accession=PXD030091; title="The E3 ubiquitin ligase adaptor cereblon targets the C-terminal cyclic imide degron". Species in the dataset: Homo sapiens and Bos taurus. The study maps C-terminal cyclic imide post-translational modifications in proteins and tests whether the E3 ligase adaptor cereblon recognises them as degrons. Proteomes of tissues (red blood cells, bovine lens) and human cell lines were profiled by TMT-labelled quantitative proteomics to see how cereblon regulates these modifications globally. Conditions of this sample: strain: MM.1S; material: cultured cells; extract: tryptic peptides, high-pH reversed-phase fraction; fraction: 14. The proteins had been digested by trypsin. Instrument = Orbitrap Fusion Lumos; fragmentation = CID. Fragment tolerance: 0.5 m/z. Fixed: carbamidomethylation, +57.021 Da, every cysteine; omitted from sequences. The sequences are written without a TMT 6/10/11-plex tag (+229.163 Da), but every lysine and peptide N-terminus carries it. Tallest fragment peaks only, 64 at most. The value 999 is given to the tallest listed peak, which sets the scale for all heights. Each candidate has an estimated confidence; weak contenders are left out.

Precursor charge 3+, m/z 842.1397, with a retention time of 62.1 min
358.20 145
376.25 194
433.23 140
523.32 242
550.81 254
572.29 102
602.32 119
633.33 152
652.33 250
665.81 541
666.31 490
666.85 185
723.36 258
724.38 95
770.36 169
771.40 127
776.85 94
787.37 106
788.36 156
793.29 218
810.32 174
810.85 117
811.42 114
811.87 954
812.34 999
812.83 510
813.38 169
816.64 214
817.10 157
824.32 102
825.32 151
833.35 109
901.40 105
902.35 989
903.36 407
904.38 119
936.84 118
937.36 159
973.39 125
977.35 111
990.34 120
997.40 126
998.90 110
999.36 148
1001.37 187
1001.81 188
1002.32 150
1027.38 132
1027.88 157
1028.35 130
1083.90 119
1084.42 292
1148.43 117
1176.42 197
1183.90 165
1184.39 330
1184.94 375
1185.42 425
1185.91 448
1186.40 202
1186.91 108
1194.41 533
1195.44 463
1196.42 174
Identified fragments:
* 376.25 = y1 +K
* 523.32 = y2 +F
* 652.33 = y3 +E
* 723.36 = y4 +A
* 812.34 = y10^2
* 358.20 = b1 +Q
* 572.29 = b3 +LT
* 787.37 = b5 +SQ
* 902.35 = b6 +D
* 973.39 = b7 +A
* 665.81 = b8^2 +K
* 901.40 = b12^2
* 1001.81 = b14^2 +AE
* 770.36 = b5-NH3
* 724.38 = y4 M+1
* 903.36 = b6 M+1
Assignment: QLTSQDAKPTCLAEFK (0.99)
Molecular formula: C103[13C]12H189N24[15N]3O33S | Theoretical neutral mass: 2523.3975 Da | Precursor error: -0.1 ppm | Matched intensity: 32% | Bonds covered: 10 of 15 | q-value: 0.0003